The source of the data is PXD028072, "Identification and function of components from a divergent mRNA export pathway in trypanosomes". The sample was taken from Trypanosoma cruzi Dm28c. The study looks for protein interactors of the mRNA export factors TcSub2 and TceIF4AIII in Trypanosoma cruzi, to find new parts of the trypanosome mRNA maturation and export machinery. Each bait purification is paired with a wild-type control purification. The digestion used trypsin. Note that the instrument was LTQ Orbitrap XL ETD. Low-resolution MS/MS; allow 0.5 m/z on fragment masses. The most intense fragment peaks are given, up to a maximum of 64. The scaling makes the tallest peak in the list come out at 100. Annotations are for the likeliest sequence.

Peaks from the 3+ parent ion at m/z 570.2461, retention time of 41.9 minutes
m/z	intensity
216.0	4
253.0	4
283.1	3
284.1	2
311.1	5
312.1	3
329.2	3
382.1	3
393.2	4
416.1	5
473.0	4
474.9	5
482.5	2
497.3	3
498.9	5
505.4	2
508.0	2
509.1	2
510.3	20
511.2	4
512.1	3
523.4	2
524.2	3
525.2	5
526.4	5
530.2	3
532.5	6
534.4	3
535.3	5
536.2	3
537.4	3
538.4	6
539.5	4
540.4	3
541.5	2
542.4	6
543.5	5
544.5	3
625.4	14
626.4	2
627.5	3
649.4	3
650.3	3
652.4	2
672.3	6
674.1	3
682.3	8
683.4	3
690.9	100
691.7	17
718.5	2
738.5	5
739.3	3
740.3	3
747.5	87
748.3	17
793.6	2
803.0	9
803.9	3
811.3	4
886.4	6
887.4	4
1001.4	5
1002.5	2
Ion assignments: 393.2 y3 +AFR, 682.3 y6 +SSD, 811.3 y7 +E, 510.3 y9 2+ +AH, 625.4 y11 2+ +DD, 690.9 y12 2+ +M, 747.5 y13 2+ +I, 216.0 b2 +NT, 329.2 b3 +I, 672.3 b6-H2O, 683.4 y6 iso1
Sequences that fit:
  NTIMDDAHESSDAFR | confident, 99%
Chemical formula: C69H105N21O28S | Error: +0.4 ppm | Bonds covered: 7 of 14 | Source protein: Kinesin-like protein (TCDM_08966, V5D733) | Residues: 52-66 | Protein's organism: Trypanosoma cruzi | Neutral mass: 1707.716 Da